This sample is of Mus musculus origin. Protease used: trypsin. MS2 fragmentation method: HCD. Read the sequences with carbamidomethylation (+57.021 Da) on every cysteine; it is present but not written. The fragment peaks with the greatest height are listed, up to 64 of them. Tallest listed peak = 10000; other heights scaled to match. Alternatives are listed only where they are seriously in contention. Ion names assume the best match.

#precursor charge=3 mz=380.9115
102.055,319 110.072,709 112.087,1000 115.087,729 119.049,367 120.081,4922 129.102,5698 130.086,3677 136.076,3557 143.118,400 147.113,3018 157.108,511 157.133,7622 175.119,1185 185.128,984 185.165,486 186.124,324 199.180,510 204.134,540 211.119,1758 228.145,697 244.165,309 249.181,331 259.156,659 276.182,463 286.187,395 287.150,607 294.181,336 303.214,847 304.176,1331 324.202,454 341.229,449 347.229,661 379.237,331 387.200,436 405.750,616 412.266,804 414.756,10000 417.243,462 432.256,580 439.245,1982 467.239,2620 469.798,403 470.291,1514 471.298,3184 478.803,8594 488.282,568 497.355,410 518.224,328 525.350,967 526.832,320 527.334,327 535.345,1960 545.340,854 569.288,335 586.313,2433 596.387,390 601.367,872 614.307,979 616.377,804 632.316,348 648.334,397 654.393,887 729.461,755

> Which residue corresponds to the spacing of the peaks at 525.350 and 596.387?
For a gap of 71.037, the match is alanine (A), with residue mass 71.037.

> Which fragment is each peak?
147.113 is y1 | 303.214 is y2 | 432.256 is y3 | 545.340 is y4 | 616.377 is y5 | 729.461 is y6 | 478.803 is y8++ | 535.345 is y9++ | 185.128 is b2 | 412.266 is b4 | 525.350 is b5 | 596.387 is b6 | 129.102 is y1-H2O | 130.086 is y1-NH3 | 286.187 is y2-NH3 | 527.334 is y4-H2O | 469.798 is y8-H2O++ | 470.291 is y8-NH3++ | 526.832 is y9-NH3++ | 157.133 is a2 | 497.355 is a5 | 341.229 is int(IAR) | 102.055 is immonium E | 112.087 is immonium R-NH3

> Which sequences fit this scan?
AIARLALERK, probability 0.99

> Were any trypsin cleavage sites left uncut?
The number of missed sites is 2: after R4 and R9.

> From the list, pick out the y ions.
y1, y2, y3, y4, y5, y6, y8 and y9.

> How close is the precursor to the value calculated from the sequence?
m/z calculated: 380.9119. Resulting error: -1.1 ppm.